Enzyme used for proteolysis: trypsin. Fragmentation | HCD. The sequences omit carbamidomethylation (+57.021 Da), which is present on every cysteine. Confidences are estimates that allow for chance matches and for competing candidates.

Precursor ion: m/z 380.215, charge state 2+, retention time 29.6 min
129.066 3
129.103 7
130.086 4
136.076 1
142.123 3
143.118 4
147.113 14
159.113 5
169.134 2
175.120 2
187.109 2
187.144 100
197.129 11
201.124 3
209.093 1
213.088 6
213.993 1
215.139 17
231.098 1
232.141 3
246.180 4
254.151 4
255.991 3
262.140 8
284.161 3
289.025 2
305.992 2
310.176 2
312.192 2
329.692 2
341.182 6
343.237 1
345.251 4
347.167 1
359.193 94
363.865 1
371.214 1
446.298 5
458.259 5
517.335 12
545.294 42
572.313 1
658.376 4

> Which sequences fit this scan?
TLSVPDK
ID confidence: confident

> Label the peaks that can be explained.
- y1, 147.113
- y2, 262.140
- y3, 359.193
- y4, 458.259
- y5, 545.294
- y6, 658.376
- y6++, 329.692
- b2, 215.139
- y1-H2O, 129.103
- y1-NH3, 130.086
- y3-H2O, 341.182
- b2-H2O, 197.129
- b3-H2O, 284.161
- a2, 187.144
- precursor-H2O++, 371.214
- int(SV-CO), 159.113
- int(SV), 187.109
- int(LS), 201.124
- int(PD), 213.088

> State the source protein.
Holliday junction recognition protein (HJURP, Q8NCD3), residues 561 to 567.

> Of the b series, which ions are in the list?
b2.

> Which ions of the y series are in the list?
y1, y2, y3, y4, y5 and y6.